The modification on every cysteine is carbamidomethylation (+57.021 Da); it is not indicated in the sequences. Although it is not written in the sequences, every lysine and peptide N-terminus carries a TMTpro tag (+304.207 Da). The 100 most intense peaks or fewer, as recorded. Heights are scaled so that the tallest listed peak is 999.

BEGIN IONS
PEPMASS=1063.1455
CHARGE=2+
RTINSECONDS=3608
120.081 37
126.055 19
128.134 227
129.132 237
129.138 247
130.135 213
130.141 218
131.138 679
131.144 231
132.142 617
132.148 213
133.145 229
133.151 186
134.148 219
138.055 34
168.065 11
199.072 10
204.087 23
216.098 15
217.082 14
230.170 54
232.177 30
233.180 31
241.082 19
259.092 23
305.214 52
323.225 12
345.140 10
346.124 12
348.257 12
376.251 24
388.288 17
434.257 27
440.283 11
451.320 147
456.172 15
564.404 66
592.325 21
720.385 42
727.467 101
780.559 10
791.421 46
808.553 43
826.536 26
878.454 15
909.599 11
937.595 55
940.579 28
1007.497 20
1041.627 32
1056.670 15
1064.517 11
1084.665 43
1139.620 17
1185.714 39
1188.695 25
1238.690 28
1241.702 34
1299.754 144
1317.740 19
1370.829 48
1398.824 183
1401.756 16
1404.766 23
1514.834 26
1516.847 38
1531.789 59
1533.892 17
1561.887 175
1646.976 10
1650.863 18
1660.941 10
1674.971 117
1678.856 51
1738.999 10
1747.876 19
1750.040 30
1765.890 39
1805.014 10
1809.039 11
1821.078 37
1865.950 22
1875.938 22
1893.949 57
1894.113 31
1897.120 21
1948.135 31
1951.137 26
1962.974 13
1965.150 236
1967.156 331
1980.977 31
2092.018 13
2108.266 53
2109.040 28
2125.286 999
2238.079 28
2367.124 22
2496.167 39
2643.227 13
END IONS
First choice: AKEFTNVYIK, 99%
Modifications: only the fixed ones | Share of listed intensity explained: 75% | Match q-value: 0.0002 | Observed mass: 2124.276 Da | Residues the ladder does not order: none
Peak labels:
| m/z | ion |
|---|---|
| 120.08 | immonium F |
| 128.13 | tag reporter |
| 129.13 | tag reporter |
| 129.14 | tag reporter |
| 130.14 | tag reporter |
| 130.14 | tag reporter |
| 131.14 | tag reporter |
| 131.14 | tag reporter |
| 132.14 | tag reporter |
| 132.15 | tag reporter |
| 133.15 | tag reporter |
| 133.15 | tag reporter |
| 134.15 | tag reporter |
| 305.21 | intact tag |
| 348.26 | a1 |
| 376.25 | b1 |
| 451.32 | y1 |
| 564.40 | y2 |
| 727.47 | y3 |
| 780.56 | a2 |
| 808.55 | b2 |
| 826.54 | y4 |
| 909.60 | a3 |
| 937.60 | b3 |
| 940.58 | y5 |
| 1041.63 | y6 |
| 1056.67 | a4 |
| 1084.67 | b4 |
| 1185.71 | b5 |
| 1188.70 | y7 |
| 1299.75 | b6 |
| 1317.74 | y8 |
| 1370.83 | a7 |
| 1398.82 | b7 |
| 1533.89 | a8 |
| 1561.89 | b8 |
| 1646.98 | a9 |
| 1674.97 | b9 |
| 1750.04 | y9 |
| 2125.29 | precursor |

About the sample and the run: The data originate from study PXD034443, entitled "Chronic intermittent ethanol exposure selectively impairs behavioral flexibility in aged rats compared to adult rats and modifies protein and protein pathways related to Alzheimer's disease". Taxonomy: Rattus norvegicus. The sample: material: hippocampus; time: aged (70 weeks old at start); tmt mix: ethanol gavage and water gavage rats; fraction: 16. The digesting enzyme was trypsin. The peptides were measured on Q Exactive HF.